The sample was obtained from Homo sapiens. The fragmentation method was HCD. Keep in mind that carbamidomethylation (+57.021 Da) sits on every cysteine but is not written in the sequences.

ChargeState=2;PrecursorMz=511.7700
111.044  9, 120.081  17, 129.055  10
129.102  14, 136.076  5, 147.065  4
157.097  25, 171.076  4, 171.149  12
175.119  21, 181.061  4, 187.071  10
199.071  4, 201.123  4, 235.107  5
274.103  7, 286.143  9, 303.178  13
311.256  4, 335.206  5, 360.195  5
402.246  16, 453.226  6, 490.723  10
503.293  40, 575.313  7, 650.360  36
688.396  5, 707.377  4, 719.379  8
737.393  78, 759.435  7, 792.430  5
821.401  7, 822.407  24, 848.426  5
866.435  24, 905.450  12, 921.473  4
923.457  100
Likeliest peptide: VGESFTVQR (99%)
Share of listed intensity explained: 76%
Backbone bonds with an ion: 8 of 8
Interpreted peaks: 175.12 [y1] | 303.18 [y2] | 402.25 [y3] | 503.29 [y4] | 650.36 [y5] | 737.39 [y6] | 866.44 [y7] | 923.46 [y8] | 157.10 [b2] | 286.14 [b3] | 719.38 [y6-H2O] | 360.20 [y6-H2O++] | 905.45 [y8-H2O] | 453.23 [y8-H2O++] | 129.10 [a2] | 187.07 [int(GE)] | 201.12 [int(TV)] | 235.11 [int(SF)] | 274.10 [int(GES)] | 120.08 [imm F]